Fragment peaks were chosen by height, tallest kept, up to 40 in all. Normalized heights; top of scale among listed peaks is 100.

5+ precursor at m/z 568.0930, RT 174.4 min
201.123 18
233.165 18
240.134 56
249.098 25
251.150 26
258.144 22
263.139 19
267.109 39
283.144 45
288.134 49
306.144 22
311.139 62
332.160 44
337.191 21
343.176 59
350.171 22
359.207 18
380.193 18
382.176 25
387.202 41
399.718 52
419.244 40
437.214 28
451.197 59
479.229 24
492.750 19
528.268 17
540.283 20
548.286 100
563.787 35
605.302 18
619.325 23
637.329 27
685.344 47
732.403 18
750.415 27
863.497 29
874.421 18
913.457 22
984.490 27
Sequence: GLEHLSLLKEDAEKM(+15.99)AAADLHELMR
P(correct): 0.99
Precursor mass error: +1.0 ppm
Bond coverage: 12 of 24
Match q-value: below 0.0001
Source protein: Adenylylsulfate reductase, alpha subunit (apsA, Q8KE27)
Taxon: Chlorobaculum tepidum
Peak annotations:
LS internal	201.123
KE-H2O internal	240.134
EH-H2O internal	249.098
HL internal	251.150
KE internal	258.144
EH internal	267.109
y5++	343.176
LEH internal	380.193
y6++	399.718
y3+	419.244
b4+	437.214
y8++	492.750
y9++	528.268
y4+	548.286
y10++	563.787
b6-H2O+	619.325
b6+	637.329
y5+	685.344
b7-H2O+	732.403
b7+	750.415
b8+	863.497
y7+	913.457
y8+	984.490

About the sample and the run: The sample was sourced from Chlorobaculum tepidum TLS. Sample conditions: material: whole cell lysate; time: 20 hours post incubation. Peptides were generated by digestion with trypsin. Which fragmentation method? HCD.